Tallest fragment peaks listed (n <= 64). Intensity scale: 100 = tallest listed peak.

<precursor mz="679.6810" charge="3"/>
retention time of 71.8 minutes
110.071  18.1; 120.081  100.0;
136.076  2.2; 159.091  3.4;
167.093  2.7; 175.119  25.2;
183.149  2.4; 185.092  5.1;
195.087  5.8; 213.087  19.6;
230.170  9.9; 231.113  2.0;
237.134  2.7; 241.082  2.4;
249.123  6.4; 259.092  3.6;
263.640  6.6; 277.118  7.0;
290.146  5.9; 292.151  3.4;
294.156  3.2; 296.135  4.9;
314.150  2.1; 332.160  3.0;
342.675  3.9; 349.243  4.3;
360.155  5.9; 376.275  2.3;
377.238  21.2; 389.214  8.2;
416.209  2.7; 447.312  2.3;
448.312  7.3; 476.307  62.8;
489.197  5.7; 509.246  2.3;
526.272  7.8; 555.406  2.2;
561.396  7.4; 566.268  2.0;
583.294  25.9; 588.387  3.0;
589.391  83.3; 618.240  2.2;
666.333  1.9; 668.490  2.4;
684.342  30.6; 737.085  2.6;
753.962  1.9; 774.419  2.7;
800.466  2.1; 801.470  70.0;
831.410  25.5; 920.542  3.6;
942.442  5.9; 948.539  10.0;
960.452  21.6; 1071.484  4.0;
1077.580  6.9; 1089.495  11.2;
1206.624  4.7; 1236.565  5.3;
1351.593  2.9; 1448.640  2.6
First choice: (+229.16)-FVIPDFEEFTGHVDR
Confidence: very strong, 99%
Intensity explained: 95%
Backbone bonds with an ion: 14 of 14
From protein: Glutaminase liver isoform, mitochondrial (Gls2, Q571F8)
Position in protein: 152-166
Protein's organism: Mus musculus
Order not fixed by the main ion series: none
Assigned peaks:
110.071  imm H
120.081  imm F
167.093  internal GH-CO
175.119  y1
185.092  internal PD-CO
195.087  internal GH
213.087  internal PD
230.170  cleaved tag
231.113  internal FT-H2O
237.134  internal HV
241.082  internal EE-H2O
249.123  internal FT
259.092  internal EE
263.640  y4(2+)
277.118  internal FE
290.146  y2
292.151  y5(2+)
294.156  internal GHV
296.135  internal TGH
342.675  y6(2+)
349.243  a1
360.155  internal PDF
377.238  b1
389.214  y3
416.209  y7(2+)
448.312  a2
476.307  b2
489.197  internal PDFE
509.246  y4-NH3
526.272  y4
561.396  a3
566.268  y5-NH3
583.294  y5
589.391  b3
618.240  internal PDFEE
666.333  y6-H2O
684.342  y6
801.470  b5
831.410  y7
920.542  a6
942.442  y8-H2O
948.539  b6
960.452  y8
1071.484  y9-H2O
1077.580  b7
1089.495  y9
1206.624  b8
1236.565  y10
1351.593  y11
1448.640  y12

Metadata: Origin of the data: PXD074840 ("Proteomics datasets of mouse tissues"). Sample: Mus musculus. The sample: strain: C57BL/6N; sex: male and female mixed in TMT set. Digestion of the proteins employed trypsin. Run on Orbitrap Exploris 240, fragmented with HCD.